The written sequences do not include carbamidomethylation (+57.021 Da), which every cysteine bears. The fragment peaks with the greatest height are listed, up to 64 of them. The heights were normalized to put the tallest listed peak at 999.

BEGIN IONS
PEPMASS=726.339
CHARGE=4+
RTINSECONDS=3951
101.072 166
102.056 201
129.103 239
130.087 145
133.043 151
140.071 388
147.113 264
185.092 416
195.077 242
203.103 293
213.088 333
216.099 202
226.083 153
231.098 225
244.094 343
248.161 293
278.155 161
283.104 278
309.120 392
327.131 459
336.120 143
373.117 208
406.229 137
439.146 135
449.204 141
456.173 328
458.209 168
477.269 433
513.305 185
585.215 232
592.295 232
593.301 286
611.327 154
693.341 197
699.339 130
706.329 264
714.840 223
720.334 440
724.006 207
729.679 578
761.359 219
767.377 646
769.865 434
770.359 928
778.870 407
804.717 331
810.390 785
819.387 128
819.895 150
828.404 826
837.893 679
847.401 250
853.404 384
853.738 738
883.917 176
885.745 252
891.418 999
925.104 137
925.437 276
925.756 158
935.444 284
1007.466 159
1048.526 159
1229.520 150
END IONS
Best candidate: ETNEELRCSQVQQDHLNQTDASATK
Estimated probability: 99%
Mods: only the fixed ones; Chemical formula: C115H188N38O48S; Intensity explained: 70%; Protein: Protein Hook homolog 1 (HOOK1, Q9UJC3); Protein positions: 425-449; Protein's organism: Homo sapiens; Measured neutral mass: 2901.327 Da; Residues the ladder does not order: R7-Q10, Q13-D14, N17-Q18, S22-A23
Labelled peaks: 147.113 is y(1) +K | 248.161 is y(2) +T | 406.229 is y(4) +SA | 477.269 is y(5) +A | 592.295 is y(6) +D | 693.341 is y(7) +T | 935.444 is y(9) +NQ | 1048.526 is y(10) +L | 593.301 is y(11)++ +H | 714.840 is y(13)++ +QD | 778.870 is y(14)++ +Q | 828.404 is y(15)++ +V | 729.679 is y(19)+++ | 767.377 is y(20)+++ +L | 810.390 is y(21)+++ +E | 853.404 is y(22)+++ +E | 891.418 is y(23)+++ +N | 925.104 is y(24)+++ +T | 231.098 is b(2) +ET | 129.103 is y(1)-H2O | 130.087 is y(1)-NH3 | 706.329 is y(13)-NH3++ | 769.865 is y(14)-H2O++ | 770.359 is y(14)-NH3++ | 819.895 is y(15)-NH3++ | 883.917 is y(16)-NH3++ | 213.088 is b(2)-H2O | 327.131 is b(3)-H2O | 456.173 is b(4)-H2O | 585.215 is b(5)-H2O | 1229.520 is b(10)-H2O | 102.056 is a(1) | 203.103 is a(2) | 216.099 is internal TN | 226.083 is internal NE-H2O | 244.094 is internal NE | 101.072 is imm. Q | 133.043 is imm. C(cam) | 853.738 is y(22)+++ M+1 | 925.437 is y(24)+++ M+1

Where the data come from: The sample was sourced from Homo sapiens. enzyme=trypsin. Fragmentation type: HCD.